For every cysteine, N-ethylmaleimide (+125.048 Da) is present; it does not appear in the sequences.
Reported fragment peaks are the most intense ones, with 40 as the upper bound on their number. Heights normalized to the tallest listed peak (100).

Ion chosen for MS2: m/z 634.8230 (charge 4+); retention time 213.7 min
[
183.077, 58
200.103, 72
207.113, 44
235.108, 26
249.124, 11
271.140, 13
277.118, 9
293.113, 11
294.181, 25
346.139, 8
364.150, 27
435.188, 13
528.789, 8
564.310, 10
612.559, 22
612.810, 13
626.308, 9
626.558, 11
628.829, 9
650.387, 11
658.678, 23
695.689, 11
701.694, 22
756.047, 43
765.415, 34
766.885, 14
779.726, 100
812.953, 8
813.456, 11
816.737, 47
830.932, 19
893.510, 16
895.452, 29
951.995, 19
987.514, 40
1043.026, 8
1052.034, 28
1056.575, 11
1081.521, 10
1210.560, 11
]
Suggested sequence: AQAYEALEKFEEAYKDATALFK, probability 0.99
Modifications: none
Formula: C117H174N26O37
Calculated monoisotopic mass: 2535.2533 Da
Error: +3.8 ppm
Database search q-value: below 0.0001
Species: Drosophila melanogaster
Labelled peaks:
183.08 b2-NH3
200.10 b2
207.11 int(AY-CO)
235.11 int(AY)
249.12 int(FE-CO)
271.14 b3
277.12 int(FE)
293.11 int(YE)
294.18 y2
346.14 int(AYE-H2O)
364.15 int(AYE)
435.19 int(AYEA)
528.79 y9++
564.31 y10++
628.83 y11++
650.39 y6
658.68 y17+++
701.69 y18+++
756.05 y19+++
765.42 y7
766.89 y13++
779.73 y20+++
830.93 y14++
893.51 y8
895.45 y15++
952.00 y16++
987.51 y17++
1043.03 y18-H2O++
1052.03 y18++
1056.58 y9

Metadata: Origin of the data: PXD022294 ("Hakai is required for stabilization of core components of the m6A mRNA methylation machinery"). The biological material was derived from Drosophila melanogaster. Sample conditions: strain: S2R+; material: cells; genotype: control knockdown (lacZ dsRNA). The digestion used trypsin. Run on Q Exactive Plus, fragmented with HCD.